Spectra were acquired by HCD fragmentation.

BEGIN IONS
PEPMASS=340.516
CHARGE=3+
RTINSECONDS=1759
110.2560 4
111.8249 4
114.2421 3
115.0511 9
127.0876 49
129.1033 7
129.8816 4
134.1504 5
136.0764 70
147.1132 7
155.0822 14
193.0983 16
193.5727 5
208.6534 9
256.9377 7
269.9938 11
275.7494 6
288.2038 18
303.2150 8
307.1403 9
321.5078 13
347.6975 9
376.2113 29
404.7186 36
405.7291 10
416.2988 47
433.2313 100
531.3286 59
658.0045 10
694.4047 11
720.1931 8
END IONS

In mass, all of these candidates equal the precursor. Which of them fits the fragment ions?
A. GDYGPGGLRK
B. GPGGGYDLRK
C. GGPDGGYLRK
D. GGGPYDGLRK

Selected: B, GPGGGYDLRK. Matched b and y ion counts: 4 for A, 10 for B, 6 for C and 6 for D.

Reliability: 99%
Peak assignments: 115.05 -> internal GG; 127.09 -> a2; 129.10 -> y1-H2O; 136.08 -> Y immonium; 147.11 -> y1; 155.08 -> b2; 208.65 -> y3^2; 303.22 -> y2; 321.51 -> y9^3; 347.70 -> y5^2; 376.21 -> y6^2; 404.72 -> y7^2; 416.30 -> y3; 433.23 -> y8^2; 531.33 -> y4